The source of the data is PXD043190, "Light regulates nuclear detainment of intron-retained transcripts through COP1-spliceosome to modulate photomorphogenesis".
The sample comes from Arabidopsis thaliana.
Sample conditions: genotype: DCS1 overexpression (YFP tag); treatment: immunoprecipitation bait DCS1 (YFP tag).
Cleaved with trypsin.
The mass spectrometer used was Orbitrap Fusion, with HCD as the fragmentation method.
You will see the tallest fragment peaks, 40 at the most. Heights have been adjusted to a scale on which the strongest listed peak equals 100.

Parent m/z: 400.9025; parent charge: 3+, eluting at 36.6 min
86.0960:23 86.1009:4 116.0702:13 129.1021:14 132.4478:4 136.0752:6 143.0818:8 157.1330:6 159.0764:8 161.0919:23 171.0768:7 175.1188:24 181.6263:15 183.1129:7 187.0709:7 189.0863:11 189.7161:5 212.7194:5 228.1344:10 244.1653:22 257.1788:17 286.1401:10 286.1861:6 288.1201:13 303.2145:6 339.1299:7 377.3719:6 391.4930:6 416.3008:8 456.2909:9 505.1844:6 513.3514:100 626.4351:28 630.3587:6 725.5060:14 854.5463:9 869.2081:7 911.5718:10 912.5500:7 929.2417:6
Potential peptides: {"TSTGEVLPIKR": "99%"}
Modifications: none
Matched intensity: 67%
Protein match: Photosystem I reaction center subunit VI-1, chloroplastic (PSAH1, Q9SUI7)
Protein positions: 121-131
Protein's organism: Arabidopsis thaliana
Precursor neutral mass: 1199.686 Da
Order taken from the database: T1-S2
Marked peaks: {"175.12": "y1", "303.21": "y2", "416.30": "y3", "513.35": "y4", "257.18": "y4++", "626.44": "y5", "725.51": "y6", "854.55": "y7", "911.57": "y8", "456.29": "y8++", "189.09": "b2", "286.19": "y2-NH3", "171.08": "b2-H2O", "161.09": "a2", "159.08": "internal-TG", "187.07": "internal-GE", "286.14": "internal-GEV", "288.12": "internal-TGE", "86.10": "L/I immonium"}